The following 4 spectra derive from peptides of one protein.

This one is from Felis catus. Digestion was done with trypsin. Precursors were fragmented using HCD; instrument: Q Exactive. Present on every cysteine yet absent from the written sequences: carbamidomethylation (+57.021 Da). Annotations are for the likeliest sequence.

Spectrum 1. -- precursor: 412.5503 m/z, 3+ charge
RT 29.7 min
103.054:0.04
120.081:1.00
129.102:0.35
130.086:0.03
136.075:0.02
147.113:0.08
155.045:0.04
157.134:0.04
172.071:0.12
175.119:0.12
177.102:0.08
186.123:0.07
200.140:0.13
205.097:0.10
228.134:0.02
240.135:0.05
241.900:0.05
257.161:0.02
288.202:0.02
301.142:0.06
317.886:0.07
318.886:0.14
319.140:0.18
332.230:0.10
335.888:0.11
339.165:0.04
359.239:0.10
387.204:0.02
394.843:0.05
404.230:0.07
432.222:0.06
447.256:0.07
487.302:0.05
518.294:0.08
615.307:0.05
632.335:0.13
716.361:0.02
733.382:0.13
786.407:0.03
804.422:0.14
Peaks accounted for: {"immonium F": 120.08, "y1-H2O": 129.10, "y1-NH3": 130.09, "y1": 147.11, "int GN": 172.07, "a2": 177.10, "int GK": 186.12, "int NI-CO": 200.14, "b2": 205.10, "int NI": 228.13, "b3": 319.14, "y3": 332.23, "a4": 404.23, "b4": 432.22, "y4": 447.26, "y5": 518.29, "y6-NH3": 615.31, "y6": 632.34, "y7-NH3": 716.36, "y7": 733.38, "y8-H2O": 786.41, "y8": 804.42}
First choice: FGNIATNADGKK (99%)

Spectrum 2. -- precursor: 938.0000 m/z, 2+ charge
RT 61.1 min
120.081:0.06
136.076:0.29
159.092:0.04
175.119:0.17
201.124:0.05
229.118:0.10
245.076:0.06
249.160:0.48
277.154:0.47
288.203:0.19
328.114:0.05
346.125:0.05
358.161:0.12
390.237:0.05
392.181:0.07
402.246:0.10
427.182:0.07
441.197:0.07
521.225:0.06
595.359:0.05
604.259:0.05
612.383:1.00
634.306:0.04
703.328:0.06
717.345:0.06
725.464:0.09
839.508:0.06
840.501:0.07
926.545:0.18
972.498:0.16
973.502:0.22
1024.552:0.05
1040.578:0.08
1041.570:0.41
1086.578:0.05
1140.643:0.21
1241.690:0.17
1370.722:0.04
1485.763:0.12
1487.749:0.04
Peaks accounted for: {"immonium Y": 136.08, "y1": 175.12, "int TV": 201.12, "int ID": 229.12, "int DE": 245.08, "a2": 249.16, "b2": 277.15, "y2": 288.20, "int DET-H2O": 328.11, "int DET": 346.13, "int IDE": 358.16, "b3": 390.24, "int YID": 392.18, "y3": 402.25, "int YIDE": 521.23, "y5-NH3": 595.36, "y5": 612.38, "b5": 634.31, "b6-H2O": 717.35, "y6": 725.46, "y7": 839.51, "y8": 926.55, "y9-NH3": 1024.55, "y9": 1041.57, "y10": 1140.64, "y11": 1241.69, "y12": 1370.72, "y13": 1485.76}
First choice: LYIDETVN[+0.9840]SNIPINLR (98%)

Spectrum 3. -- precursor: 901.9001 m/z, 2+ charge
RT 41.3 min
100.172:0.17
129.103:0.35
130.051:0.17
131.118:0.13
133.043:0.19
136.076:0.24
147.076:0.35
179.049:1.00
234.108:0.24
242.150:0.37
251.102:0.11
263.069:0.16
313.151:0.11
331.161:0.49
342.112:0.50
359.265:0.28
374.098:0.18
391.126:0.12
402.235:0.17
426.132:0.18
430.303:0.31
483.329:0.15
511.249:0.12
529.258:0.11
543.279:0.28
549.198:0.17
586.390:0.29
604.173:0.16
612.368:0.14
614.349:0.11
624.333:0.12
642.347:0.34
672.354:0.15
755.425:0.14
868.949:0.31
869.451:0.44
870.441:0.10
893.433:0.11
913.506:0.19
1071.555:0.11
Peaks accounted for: {"immonium C(cam)": 133.04, "immonium Y": 136.08, "y1": 179.05, "b2": 242.15, "y2": 342.11, "int QM[+15.9949]D": 391.13, "int M[+15.9949]DY": 426.13, "b4": 483.33, "y4": 604.17, "b5": 612.37, "b8": 913.51}
First choice: IQKLESDVSAQM[+15.9949]DYC (99%)

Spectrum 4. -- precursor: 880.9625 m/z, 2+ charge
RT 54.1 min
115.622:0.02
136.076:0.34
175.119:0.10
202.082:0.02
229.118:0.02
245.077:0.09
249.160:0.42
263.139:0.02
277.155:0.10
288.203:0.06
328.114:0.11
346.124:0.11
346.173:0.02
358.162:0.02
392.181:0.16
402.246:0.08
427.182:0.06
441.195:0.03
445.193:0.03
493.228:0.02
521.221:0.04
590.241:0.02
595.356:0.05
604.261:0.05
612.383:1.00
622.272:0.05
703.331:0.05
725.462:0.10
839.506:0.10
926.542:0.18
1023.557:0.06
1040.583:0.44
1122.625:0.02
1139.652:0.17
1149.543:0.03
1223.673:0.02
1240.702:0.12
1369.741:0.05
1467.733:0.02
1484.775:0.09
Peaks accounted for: {"immonium Y": 136.08, "y1": 175.12, "int NS": 202.08, "int ID": 229.12, "int DE": 245.08, "a2": 249.16, "b2": 277.16, "y2": 288.20, "int DET-H2O": 328.11, "int DET": 346.12, "int IDE": 358.16, "b3": 392.18, "y3": 402.25, "int DETV": 445.19, "a4": 493.23, "b4": 521.22, "y5-NH3": 595.36, "b5-H2O": 604.26, "y5": 612.38, "b5": 622.27, "b6-H2O": 703.33, "y6": 725.46, "y7": 839.51, "y8": 926.54, "y9-NH3": 1023.56, "y9": 1040.58, "y10-NH3": 1122.63, "y10": 1139.65, "b10": 1149.54, "y11-NH3": 1223.67, "y11": 1240.70, "y12": 1369.74, "y13-NH3": 1467.73, "y13": 1484.78}
First choice: YIDETVNSNIPINLR (99%)

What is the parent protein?
Fibrinogen beta chain (FGB, A0ABI7Z0Z5).

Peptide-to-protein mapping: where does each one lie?
LYIDETVNSNIPINLR (221-236), YIDETVNSNIPINLR (222-236), IQKLESDVSAQMDYC (249-263), FGNIATNADGKK (343-354).

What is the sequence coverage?
43 of 531 residues; coverage 8%.